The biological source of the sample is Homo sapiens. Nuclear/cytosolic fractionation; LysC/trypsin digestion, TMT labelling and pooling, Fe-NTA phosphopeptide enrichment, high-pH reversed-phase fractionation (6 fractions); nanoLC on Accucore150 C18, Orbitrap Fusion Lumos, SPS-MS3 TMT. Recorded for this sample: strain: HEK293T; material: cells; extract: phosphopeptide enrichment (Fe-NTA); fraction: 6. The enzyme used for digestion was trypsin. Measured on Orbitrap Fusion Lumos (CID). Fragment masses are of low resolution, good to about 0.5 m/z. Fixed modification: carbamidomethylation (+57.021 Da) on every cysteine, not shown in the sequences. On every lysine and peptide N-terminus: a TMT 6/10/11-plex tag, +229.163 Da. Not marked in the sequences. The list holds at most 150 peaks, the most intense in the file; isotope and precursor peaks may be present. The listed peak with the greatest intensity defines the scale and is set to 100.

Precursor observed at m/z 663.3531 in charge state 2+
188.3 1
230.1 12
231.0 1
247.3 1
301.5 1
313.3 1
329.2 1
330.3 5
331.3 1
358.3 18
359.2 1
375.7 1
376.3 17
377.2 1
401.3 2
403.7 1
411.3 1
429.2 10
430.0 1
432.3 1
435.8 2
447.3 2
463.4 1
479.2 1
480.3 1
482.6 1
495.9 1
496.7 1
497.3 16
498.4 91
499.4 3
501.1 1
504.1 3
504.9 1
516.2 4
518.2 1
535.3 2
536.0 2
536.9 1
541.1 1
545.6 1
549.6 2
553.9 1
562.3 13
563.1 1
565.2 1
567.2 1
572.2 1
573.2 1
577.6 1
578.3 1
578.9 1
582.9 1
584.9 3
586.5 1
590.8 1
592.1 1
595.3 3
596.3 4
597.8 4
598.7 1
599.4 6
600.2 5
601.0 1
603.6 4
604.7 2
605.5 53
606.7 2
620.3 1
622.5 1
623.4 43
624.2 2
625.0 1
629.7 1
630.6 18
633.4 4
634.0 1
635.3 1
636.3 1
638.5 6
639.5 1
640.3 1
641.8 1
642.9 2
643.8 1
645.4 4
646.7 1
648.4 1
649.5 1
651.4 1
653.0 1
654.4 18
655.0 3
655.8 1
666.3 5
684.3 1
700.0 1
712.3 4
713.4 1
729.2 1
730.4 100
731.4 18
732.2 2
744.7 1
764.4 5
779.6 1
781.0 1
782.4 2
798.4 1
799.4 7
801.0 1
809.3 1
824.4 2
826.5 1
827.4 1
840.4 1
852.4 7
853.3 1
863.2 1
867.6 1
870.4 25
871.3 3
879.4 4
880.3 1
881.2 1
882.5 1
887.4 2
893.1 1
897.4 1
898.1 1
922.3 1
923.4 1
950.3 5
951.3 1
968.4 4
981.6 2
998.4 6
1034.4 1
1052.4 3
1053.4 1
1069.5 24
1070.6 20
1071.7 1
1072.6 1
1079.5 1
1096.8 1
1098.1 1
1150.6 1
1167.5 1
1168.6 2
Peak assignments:
376.3	y1 +K
562.3	y2 +W
633.4	y3 +A
730.4	y4 +P
968.4	y6 +AS[+79.9663]
358.3	b1 +Q
429.2	b2 +A
596.3	b3 +S[+79.9663]
764.4	b5 +PA
799.4	y5-H3PO4
879.4	y5-H2O
870.4	y6-H3PO4
435.8	y6-H3PO4++
498.4	b3-H3PO4
595.3	b4-H3PO4
666.3	b5-H3PO4
852.4	b6-H3PO4
330.3	a1
401.3	a2
654.4	precursor-H2O++
359.2	b1 13C
377.2	y1 13C
499.4	b3-H3PO4 13C
563.1	y2 13C
731.4	y4 13C
853.3	b6-H3PO4 13C
871.3	y6-H3PO4 13C
880.3	y5-H2O 13C
Leading candidate: QAS[+79.9663]PAWK 0.99
Calculated mass: 1324.6946 Da
Precursor mass error: -2.3 ppm
Cleavages seen: 6 of 6
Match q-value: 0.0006
Protein's organism: Homo sapiens
Residues the ladder does not order: none